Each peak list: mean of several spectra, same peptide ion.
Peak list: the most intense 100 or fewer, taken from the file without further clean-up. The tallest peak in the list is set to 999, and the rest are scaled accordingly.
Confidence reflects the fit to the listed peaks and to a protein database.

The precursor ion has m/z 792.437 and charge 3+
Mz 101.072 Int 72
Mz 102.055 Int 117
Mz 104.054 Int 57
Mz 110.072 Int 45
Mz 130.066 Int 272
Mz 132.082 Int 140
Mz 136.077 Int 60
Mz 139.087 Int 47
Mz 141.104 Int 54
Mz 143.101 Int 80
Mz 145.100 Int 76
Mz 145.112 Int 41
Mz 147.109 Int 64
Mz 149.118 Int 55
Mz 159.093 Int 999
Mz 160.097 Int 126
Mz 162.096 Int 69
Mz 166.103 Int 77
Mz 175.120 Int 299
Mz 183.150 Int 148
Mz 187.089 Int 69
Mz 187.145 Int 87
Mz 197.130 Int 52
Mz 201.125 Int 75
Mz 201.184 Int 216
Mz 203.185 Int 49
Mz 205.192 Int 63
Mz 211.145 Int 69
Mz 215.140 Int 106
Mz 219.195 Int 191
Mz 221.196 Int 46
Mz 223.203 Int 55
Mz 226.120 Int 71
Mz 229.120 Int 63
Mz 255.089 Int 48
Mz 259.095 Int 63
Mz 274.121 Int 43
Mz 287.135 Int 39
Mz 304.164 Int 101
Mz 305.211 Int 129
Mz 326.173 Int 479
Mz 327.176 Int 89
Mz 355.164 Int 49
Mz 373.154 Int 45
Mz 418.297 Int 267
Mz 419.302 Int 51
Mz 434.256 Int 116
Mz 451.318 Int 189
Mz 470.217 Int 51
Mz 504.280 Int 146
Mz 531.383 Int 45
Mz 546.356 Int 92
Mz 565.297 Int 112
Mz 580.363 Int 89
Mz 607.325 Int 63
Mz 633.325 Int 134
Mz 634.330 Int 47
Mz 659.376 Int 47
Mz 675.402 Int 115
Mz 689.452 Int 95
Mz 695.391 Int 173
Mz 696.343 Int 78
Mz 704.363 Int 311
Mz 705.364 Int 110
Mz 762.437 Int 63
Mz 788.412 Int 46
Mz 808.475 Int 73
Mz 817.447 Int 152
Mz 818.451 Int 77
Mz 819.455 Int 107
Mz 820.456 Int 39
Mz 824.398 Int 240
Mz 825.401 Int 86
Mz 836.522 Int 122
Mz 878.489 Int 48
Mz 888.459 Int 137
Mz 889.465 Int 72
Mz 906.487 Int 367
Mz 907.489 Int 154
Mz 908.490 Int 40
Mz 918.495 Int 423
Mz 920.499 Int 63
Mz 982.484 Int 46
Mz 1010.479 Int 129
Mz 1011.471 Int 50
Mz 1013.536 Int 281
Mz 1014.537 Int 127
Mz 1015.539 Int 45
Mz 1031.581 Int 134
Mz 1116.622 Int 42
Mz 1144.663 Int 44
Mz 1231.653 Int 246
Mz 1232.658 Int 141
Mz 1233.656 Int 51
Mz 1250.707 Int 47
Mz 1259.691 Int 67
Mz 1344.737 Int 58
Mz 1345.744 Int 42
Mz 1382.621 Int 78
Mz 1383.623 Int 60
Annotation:
* 175.12 = y1
* 304.16 = y2
* 504.28 = y4
* 633.33 = y5
* 704.36 = y6
* 817.45 = y7
* 918.50 = y8
* 1031.58 = y9
* 1144.66 = y10
* 1259.69 = y11
* 418.30 = b1
* 546.36 = b2
* 675.40 = b3
* 762.44 = b4
* 819.46 = b5
* 906.49 = b6
* 1116.62 = b8
* 1231.65 = b9
* 1344.74 = b10
* 287.14 = y2-NH3
* 878.49 = a6
* 326.17 = internal-PID
* 101.07 = immonium Q
* 102.06 = immonium E
* 305.21 = intact tag
* 327.18 = internal-PID 13C
* 419.30 = b1 13C
* 634.33 = y5 13C
* 705.36 = y6 13C
* 818.45 = y7 13C
* 820.46 = b5 13C
* 907.49 = b6 13C
* 908.49 = b6 13C2
* 1232.66 = b9 13C
* 1233.66 = b9 13C2
* 1345.74 = b10 13C
ID: [+304.2054]-LQESGSPIDLITLAESLER
Confidence in the match: 99%
Modifications: an iTRAQ 8-plex tag on the N-terminus
Elemental formula: C96[13C]7H175N26[15N]O36
Calculated mass: 2374.2898 Da
Intensity explained: 42%
Protein: Replicative DNA helicase DnaB (dnaB, P0ACB0)
Residues: 75-93
Species: Escherichia coli

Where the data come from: Origin (species): Escherichia coli. Tandem mass spectra were obtained by HCD.